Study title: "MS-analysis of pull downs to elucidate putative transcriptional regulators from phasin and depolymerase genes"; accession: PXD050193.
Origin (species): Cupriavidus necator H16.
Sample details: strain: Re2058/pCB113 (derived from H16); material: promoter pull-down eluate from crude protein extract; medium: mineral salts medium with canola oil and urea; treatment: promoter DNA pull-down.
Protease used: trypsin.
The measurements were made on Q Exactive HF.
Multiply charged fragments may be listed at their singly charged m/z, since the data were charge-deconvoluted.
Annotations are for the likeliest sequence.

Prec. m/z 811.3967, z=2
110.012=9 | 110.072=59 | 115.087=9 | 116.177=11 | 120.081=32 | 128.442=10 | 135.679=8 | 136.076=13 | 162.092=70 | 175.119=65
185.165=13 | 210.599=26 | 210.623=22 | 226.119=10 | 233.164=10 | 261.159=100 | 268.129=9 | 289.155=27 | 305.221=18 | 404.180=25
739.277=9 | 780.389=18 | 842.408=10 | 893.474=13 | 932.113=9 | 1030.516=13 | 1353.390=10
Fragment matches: {"y1+ +R": 175.119, "y6+": 780.389, "y7+ +L": 893.474, "b2+ +(+26)-VY": 289.155, "b3+ +D": 404.180, "b7+": 842.408, "a2+": 261.159, "imm(H)": 110.072, "imm(F)": 120.081, "imm(Y)": 136.076}
Interpretation: (+26)-VYDTSHLTELFDR [80%]
Measured neutral mass: 1620.779 Da